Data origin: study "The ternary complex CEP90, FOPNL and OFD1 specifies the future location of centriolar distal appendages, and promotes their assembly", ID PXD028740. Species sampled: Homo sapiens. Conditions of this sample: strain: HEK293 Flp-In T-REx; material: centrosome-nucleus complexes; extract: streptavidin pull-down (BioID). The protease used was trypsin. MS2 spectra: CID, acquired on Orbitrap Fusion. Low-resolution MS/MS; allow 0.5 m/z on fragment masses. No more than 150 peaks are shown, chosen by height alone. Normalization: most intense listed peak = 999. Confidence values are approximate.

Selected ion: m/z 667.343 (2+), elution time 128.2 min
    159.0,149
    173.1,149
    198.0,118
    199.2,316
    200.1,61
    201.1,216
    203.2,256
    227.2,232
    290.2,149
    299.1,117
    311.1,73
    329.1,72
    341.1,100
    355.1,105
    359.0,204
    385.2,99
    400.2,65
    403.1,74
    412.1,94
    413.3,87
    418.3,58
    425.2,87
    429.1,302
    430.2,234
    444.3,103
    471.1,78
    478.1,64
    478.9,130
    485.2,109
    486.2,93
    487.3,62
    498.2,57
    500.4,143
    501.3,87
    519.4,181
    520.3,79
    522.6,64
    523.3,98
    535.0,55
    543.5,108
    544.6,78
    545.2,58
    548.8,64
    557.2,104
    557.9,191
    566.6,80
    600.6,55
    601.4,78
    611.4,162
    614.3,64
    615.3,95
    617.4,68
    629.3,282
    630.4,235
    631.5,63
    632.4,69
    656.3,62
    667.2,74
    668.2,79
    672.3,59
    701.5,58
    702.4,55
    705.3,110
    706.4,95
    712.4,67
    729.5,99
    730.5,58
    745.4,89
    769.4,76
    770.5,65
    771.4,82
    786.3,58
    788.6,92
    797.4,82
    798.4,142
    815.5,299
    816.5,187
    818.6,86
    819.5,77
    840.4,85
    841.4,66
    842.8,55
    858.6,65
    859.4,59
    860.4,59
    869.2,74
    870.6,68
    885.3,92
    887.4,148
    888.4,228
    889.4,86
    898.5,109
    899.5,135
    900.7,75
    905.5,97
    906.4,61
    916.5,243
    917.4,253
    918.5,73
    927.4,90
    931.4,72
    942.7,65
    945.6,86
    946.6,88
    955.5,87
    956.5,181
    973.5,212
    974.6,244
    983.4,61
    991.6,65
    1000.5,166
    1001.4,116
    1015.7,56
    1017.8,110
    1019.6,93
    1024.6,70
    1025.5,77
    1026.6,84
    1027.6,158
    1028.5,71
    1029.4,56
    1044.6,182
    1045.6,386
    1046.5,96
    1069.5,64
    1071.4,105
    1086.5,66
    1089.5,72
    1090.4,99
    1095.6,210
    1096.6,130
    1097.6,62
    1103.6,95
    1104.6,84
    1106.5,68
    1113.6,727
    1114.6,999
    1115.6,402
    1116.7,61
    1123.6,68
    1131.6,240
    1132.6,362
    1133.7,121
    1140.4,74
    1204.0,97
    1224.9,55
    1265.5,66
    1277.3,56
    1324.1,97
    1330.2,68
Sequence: LLWSEWTGASLA
Conf.: 0.99
Modifications: none | Molecular formula: C63H92N14O18 | Monoisotopic mass: 1332.6714 Da | Intensity explained: 26% | Bond coverage: 9 of 11 | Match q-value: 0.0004 | Measured neutral mass: 1332.671 Da | Cleavage: one end was not made by the enzyme
Peak labels: immonium W (159.0), a2 (199.2), y2 (203.2), b2 (227.2), y3 (290.2), a3 (385.2), y5-H2O (400.2), b3 (413.3), y5 (418.3), b4 (500.4), y6 (519.4), y6 isotope (520.3), a5 (601.4), b5-H2O (611.4), b5 (629.3), y7 (705.3), b6-H2O (797.4), b6 (815.5), b7-H2O (898.5), b7 (916.5), b8-H2O (955.5), b8 (973.5), b9-H2O (1026.6), b9 (1044.6), y10-H2O (1089.5), b10-H2O (1113.6), b10 (1131.6)